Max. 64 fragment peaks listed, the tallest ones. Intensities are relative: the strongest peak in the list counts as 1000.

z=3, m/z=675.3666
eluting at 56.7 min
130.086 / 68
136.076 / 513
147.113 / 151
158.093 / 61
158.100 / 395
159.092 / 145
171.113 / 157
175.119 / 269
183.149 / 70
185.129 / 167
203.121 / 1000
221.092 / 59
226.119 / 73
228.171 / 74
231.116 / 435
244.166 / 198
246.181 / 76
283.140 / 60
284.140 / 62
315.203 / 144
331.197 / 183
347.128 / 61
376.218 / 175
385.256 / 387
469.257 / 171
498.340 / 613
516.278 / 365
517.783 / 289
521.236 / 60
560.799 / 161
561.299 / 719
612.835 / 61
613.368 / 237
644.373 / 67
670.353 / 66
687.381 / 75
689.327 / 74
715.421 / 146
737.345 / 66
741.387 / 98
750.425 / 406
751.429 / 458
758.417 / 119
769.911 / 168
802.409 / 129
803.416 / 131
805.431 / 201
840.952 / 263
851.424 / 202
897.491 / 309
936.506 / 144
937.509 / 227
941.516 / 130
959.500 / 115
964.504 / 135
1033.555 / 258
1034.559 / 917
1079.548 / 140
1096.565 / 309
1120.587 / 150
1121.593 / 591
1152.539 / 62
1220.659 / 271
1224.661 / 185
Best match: MVIAASGAVKHEDIVEQVK - 99%
Modifications: none
Matched intensity: 25%
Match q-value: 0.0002
Species: Cajanus cajan
Measured neutral mass: 2023.078 Da
Stretches of unproven order: M1-V2, S6-V9, E12-Q17
Peaks accounted for: 130.086 is y(1)-NH3; 147.113 is y(1); 203.121 is a(2); 228.171 is y(2)-H2O; 231.116 is b(2); 246.181 is y(2); 612.835 is y(10)(2+); 769.911 is y(14)(2+); 805.431 is y(15)(2+); 840.952 is y(16)(2+); 897.491 is y(17)(2+); 959.500 is y(8); 1079.548 is y(9)-NH3; 1096.565 is y(9); 1224.661 is y(10)

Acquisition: In terms of species, the sample is from Cajanus cajan. Recorded for this sample: material: leaf. The peptides result from digestion with trypsin. Instrument = Q Exactive HF.